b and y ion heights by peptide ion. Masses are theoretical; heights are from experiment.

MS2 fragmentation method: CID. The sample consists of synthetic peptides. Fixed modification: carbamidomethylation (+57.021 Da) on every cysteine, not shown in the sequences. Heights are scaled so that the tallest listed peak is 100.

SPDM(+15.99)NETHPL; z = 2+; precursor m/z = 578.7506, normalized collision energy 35
```text
- (229.155, 100) y2
- (928.346, 90) b8
- (535.235, 90) y9²⁺
- (467.261, 44) y4
- (561.197, 44) b5
- (513.203, 39) b9²⁺
- (710.347, 38) y6
- (486.708, 31) y8²⁺
- (972.409, 29) y8
- (857.382, 23) y7
- (690.240, 23) b6
- (366.214, 17) y3
- (464.677, 15) b8²⁺
- (596.304, 15) y5
- (447.154, 13) b4
- (300.119, 11) b3
- (429.195, 9) y7²⁺
- (791.288, 7) b7
- (185.092, 6) b2
- (1025.399, 1) b9
- (1069.462, 1) y9
```

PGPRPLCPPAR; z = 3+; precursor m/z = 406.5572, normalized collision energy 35
```text
- (532.295, 100) y9²⁺
- (440.262, 49) y4
- (389.705, 49) b7²⁺
- (560.806, 47) y10²⁺
- (220.634, 10) y4²⁺
- (343.209, 9) y3
- (155.081, 5) b2
- (309.690, 4) b6²⁺
- (438.231, 4) b8²⁺
- (618.372, 3) b6
- (522.276, 3) b10²⁺
- (600.292, 3) y5
- (175.119, 2) y1
- (778.403, 2) b7
- (483.769, 1) y8²⁺
- (300.650, 1) y5²⁺
- (810.429, 1) y7
- (253.148, 1) b5²⁺
- (246.156, 1) y2
- (204.621, 1) b4²⁺
- (505.288, 1) b5
- (172.108, 1) y3²⁺
- (252.134, 1) b3
- (713.376, 1) y6
- (357.192, 1) y6²⁺
- (408.235, 1) b4
```

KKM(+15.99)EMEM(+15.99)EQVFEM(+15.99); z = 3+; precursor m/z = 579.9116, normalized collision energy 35
```text
- (786.841, 100) b12²⁺
- (722.319, 62) b11²⁺
- (648.785, 40) b10²⁺
- (793.358, 13) b6
- (805.316, 12) y12²⁺
- (442.164, 11) y3
- (535.222, 6) b8²⁺
- (295.096, 6) y2
- (166.053, 5) y1
- (541.233, 5) y4
- (533.275, 5) b4
- (669.291, 4) y5
- (599.251, 4) b9²⁺
- (664.316, 4) b5
- (397.183, 3) b6²⁺
- (945.369, 2) y7
- (798.334, 2) y6
- (404.233, 1) b3
- (267.141, 1) b4²⁺
- (257.197, 1) b2
- (940.394, 1) b7
- (1069.436, 1) b8
- (1197.495, 1) b9
- (1074.412, 1) y8
- (1296.563, 1) b10
```

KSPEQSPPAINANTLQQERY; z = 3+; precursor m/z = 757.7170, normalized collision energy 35
```text
- (667.839, 100) b13²⁺
- (610.817, 23) b12²⁺
- (723.342, 23) y5
- (595.283, 19) y4
- (967.484, 18) b18²⁺
- (718.362, 14) b14²⁺
- (1045.535, 13) b19²⁺
- (1051.517, 12) y8
- (657.320, 11) b6
- (836.426, 10) y6
- (1220.627, 9) b12
- (1035.547, 9) b10
- (518.277, 8) b10²⁺
- (338.182, 8) y2
- (851.426, 8) b8
- (851.431, 8) y15²⁺
- (838.934, 8) b16²⁺
- (467.225, 8) y3
- (618.802, 7) y10²⁺
- (575.299, 7) b11²⁺
- (915.461, 6) y16²⁺
- (922.463, 6) b9
- (675.344, 5) y11²⁺
- (774.904, 5) b15²⁺
- (902.963, 5) b17²⁺
- (1149.590, 4) b11
- (807.915, 4) y14²⁺
- (1236.597, 4) y10
- (526.262, 4) y8²⁺
- (937.474, 4) y7
- (426.217, 3) b8²⁺
- (1072.024, 3) y19²⁺
- (1334.670, 2) b13
- (442.230, 2) b4
- (329.164, 2) b6²⁺
- (1028.508, 2) y18²⁺
- (469.241, 2) y7²⁺
- (313.187, 2) b3
- (298.145, 2) y4²⁺
- (1122.554, 1) y9
- (710.863, 1) y12²⁺
- (362.175, 1) y5²⁺
- (461.735, 1) b9²⁺
- (234.116, 1) y3²⁺
- (216.134, 1) b2
- (1420.718, 1) y12
- (1548.802, 1) b15
```

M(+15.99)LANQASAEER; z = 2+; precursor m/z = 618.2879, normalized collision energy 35
```text
- (904.412, 100) y8
- (975.449, 88) y9
- (591.273, 77) y5
- (662.310, 74) y6
- (790.369, 37) y7
- (574.265, 34) b5
- (261.127, 34) b2
- (332.164, 34) b3
- (504.241, 29) y4
- (433.204, 24) y3
- (304.162, 18) y2
- (645.302, 17) b6
- (446.207, 15) b4
- (932.414, 8) b9
- (732.334, 8) b7
- (803.372, 7) b8
- (1061.457, 6) b10
- (488.228, 5) y9²⁺
- (544.770, 5) y10²⁺
- (1088.533, 3) y10
- (452.710, 2) y8²⁺
- (175.119, 2) y1
- (395.688, 1) y7²⁺
- (296.140, 1) y5²⁺
```

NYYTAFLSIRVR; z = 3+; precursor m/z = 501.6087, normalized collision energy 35
```text
- (613.262, 100) b5
- (613.356, 100) y10²⁺
- (531.825, 18) y9²⁺
- (278.114, 8) b2
- (481.301, 7) y8²⁺
- (445.782, 5) y7²⁺
- (694.888, 4) y11²⁺
- (441.177, 3) b3
- (315.706, 1) y5²⁺
- (372.248, 1) y6²⁺
- (542.225, 1) b4
- (630.405, 1) y5
- (743.489, 1) y6
- (175.119, 1) y1
- (272.190, 1) y4²⁺
- (664.854, 1) b11²⁺
- (274.187, 1) y2
- (430.288, 1) y3
- (543.373, 1) y4
- (873.414, 1) b7
- (760.330, 1) b6
- (890.557, 1) y7
- (961.594, 1) y8
- (1225.705, 1) y10
- (1073.530, 1) b9
```